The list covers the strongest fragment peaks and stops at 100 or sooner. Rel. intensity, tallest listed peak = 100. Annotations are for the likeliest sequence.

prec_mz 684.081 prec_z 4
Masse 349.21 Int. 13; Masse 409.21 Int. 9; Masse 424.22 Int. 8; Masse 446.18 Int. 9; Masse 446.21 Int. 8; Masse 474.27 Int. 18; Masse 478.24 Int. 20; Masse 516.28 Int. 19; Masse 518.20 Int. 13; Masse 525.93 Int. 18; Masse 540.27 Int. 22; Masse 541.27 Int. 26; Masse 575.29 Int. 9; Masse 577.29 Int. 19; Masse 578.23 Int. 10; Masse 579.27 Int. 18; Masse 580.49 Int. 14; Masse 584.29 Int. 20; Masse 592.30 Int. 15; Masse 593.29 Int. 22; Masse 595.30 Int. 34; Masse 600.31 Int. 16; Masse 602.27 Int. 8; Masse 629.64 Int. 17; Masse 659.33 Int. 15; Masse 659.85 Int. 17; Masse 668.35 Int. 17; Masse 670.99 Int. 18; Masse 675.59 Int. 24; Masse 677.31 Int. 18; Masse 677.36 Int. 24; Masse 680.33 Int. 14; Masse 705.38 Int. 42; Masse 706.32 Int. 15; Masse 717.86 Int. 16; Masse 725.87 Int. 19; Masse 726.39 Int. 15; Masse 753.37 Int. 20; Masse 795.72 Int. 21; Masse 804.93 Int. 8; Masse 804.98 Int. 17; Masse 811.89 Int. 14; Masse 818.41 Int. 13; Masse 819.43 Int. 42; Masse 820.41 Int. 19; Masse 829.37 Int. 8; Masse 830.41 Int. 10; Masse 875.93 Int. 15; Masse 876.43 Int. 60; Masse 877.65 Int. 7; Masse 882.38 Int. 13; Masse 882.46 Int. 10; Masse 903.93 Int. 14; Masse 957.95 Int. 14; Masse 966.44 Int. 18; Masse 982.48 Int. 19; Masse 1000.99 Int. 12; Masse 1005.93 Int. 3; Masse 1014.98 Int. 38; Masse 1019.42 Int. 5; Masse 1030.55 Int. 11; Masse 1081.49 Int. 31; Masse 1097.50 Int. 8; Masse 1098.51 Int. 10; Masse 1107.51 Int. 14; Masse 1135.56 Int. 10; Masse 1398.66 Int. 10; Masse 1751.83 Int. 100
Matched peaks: 349.21: y3, 592.30: y5, 705.38: y6, 819.43: y7, 982.48: y8, 1097.50: y9, 706.32: b5, 1030.55: b8, 668.35: b11²⁺, 725.87: b12²⁺, 1751.83: b14, 957.95: b15²⁺, 1014.98: b16²⁺, 795.72: b19³⁺, 409.21: b6-NH3²⁺, 659.33: b11-H2O²⁺, 1098.51: y9 13C
Candidates: {"KNYYHKPVASFN[Deamidated]WDYNINETTK": "tentative", "KNYYHKPVASFNWDYN[Deamidated]INETTK": "doubtful", "KN[Deamidated]YYHKPVASFNWDYNINETTK": "doubtful", "KNYYHKPVASFNWDYNINETTK as its M+1 isotope": "doubtful"}
Observed mass: 2732.295 Da

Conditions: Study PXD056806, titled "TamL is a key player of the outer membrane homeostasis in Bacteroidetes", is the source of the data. In terms of species, the sample is from Flavobacterium johnsoniae. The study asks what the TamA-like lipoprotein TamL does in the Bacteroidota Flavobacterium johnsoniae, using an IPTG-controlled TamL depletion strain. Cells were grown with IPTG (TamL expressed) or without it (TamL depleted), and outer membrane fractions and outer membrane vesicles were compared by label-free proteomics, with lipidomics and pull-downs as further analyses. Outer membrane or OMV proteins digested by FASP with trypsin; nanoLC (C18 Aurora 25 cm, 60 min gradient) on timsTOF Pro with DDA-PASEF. Protein cleavage by trypsin. What were the spectra measured on? timsTOF Pro.